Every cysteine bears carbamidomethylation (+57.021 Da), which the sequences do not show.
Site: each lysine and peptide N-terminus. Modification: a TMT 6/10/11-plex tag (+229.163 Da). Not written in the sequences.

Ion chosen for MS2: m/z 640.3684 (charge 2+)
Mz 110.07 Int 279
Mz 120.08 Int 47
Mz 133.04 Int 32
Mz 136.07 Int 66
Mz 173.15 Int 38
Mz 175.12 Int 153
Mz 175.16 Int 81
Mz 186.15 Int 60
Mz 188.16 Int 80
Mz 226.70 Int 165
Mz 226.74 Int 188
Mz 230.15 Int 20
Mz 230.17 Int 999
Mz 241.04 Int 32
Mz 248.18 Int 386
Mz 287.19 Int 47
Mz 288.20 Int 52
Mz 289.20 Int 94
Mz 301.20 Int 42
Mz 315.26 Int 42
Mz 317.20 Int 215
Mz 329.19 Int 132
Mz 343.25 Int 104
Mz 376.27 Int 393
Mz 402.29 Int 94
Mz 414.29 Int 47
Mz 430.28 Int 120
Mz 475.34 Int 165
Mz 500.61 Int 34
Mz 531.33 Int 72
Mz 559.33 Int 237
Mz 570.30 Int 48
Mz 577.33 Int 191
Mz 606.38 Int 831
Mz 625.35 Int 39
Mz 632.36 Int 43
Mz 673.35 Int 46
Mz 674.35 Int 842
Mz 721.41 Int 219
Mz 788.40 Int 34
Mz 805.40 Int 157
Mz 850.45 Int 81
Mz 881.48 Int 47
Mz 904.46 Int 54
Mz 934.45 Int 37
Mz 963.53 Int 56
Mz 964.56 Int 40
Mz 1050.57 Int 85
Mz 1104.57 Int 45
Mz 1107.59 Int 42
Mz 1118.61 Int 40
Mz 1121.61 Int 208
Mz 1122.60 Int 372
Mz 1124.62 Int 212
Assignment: LSEDMVK 99%
PTMs: only the fixed ones
Mass error: -2.9 ppm
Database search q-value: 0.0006
Stretches of unproven order: none
Annotation:
mz,ion
230.17,tag ion
674.35,b4
606.38,y3
376.27,y1
559.33,b3
721.41,y4
475.34,y2
805.40,b5
430.28,b2
343.25,b1
402.29,a2
850.45,y5
531.33,a3
904.46,b6
315.26,a1

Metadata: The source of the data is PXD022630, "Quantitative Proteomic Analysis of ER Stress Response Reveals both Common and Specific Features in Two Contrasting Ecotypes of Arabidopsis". Sample: Arabidopsis thaliana. Sample conditions: material: whole seedlings. Cleaved with trypsin. The peptide ions were fragmented by HCD; the mass spectrometer was Q Exactive.